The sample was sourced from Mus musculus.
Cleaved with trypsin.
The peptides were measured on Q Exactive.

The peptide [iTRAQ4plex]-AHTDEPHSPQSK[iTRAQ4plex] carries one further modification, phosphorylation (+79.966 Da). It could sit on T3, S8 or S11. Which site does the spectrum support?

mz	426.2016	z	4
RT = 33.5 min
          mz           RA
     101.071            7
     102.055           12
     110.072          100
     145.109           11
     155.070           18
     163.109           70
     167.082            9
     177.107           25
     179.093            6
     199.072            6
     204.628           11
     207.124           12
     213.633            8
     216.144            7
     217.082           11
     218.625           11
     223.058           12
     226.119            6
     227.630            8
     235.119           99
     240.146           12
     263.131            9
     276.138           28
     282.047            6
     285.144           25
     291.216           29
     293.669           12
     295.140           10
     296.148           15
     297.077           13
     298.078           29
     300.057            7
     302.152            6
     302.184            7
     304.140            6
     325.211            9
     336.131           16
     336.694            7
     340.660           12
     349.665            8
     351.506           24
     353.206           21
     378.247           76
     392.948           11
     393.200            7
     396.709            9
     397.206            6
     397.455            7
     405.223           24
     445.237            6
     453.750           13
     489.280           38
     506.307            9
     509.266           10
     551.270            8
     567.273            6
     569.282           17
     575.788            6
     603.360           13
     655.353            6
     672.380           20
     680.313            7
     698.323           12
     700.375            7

With the modification at S8, the peptide reads [iTRAQ4plex]-AHTDEPHS[Phospho]PQSK[iTRAQ4plex]. Ion evidence (y_2 at 378.247, y_3 at 506.307 and y_4 at 603.360) fits S8, not S11. Localization to S8 is in line with b_4²⁺ at 285.144, b_4 at 569.282 and b_5 at 698.323; localization to T3 is not.

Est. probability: 99%
Ion assignments: immonium H (110.07), internal PH (235.12), y_2 (378.25), y_3-NH3 (489.28), y_1 (291.22), b_4-H2O²⁺ (276.14), b_4²⁺ (285.14), b_2²⁺ (177.11), y_6-H3PO4²⁺ (405.22), b_2 (353.21), y_5-H3PO4 (672.38), b_4 (569.28), y_7-H3PO4²⁺ (453.75), y_4 (603.36), immonium E (102.06), internal PH-CO (207.12), b_5-H2O²⁺ (340.66), b_5 (698.32), y_4-NH3²⁺ (293.67), whole tag (145.11), b_3-H2O²⁺ (218.63), internal TD (217.08), y_3 (506.31), a_2 (325.21), b_3²⁺ (227.63), b_4-H2O (551.27), b_5²⁺ (349.67), y_4²⁺ (302.18), y_5-H3PO4²⁺ (336.69), immonium Q (101.07), b_5-H2O (680.31), b_1 (216.14), internal PQ (226.12), y_9-H3PO4²⁺ (575.79), internal TD-H2O (199.07)